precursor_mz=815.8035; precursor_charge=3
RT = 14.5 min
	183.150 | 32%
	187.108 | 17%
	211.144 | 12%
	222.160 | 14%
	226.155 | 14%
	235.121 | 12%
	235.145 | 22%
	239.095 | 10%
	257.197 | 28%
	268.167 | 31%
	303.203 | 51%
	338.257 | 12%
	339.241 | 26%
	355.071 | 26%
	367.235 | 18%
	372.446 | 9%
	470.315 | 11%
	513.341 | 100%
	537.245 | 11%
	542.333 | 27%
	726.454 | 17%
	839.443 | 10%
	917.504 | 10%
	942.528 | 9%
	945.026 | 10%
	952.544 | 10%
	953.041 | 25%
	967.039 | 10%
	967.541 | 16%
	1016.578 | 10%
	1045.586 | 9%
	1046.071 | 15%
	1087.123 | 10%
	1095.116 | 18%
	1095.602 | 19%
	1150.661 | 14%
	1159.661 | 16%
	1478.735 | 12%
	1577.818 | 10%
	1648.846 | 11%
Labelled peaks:
ion	m/z
internal PI-CO	183.15
internal PI	211.14
b2+	257.20
internal PIG	268.17
y3+	303.20
b3-H2O+	338.26
b3-NH3+	339.24
internal VPIG	367.24
y5+	513.34
b5+	542.33
y7+	726.45
b16++	917.50
y9+	942.53
y17++	952.54
b17++	967.04
b17++ 13C	967.54
y20++	1095.12
Rank 1: KKVADKQIRIEGHTDNVPIGVK
Posterior probability: 90%
Molecular formula: C107H185N33O32
Monoisotopic mass: 2444.3863 Da
Intensity explained: 57%
Backbone bonds with an ion: 7 of 21
Protein: OmpA-like domain-containing protein (NITMOv2_2507, A0A0K2GD97)
Taxon: Nitrospira moscoviensis
Measured neutral mass: 2444.389 Da
Peptide ends: one end was not made by the enzyme
Order taken from the database: V3-D5, K6-H13, T14-D15, P18-I19, G20-K22

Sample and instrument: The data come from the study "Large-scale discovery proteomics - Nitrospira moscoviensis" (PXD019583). The sample is from Nitrospira moscoviensis. The sample: strain: M-1; genome: NZ_CP011801.1; material: cells; medium: NOB mineral salts medium with nitrite; setting: membrane bioreactor, steady state; extract: membrane protein fraction (DDM solubilised). Digest: chymotrypsin. Spectra from Q Exactive.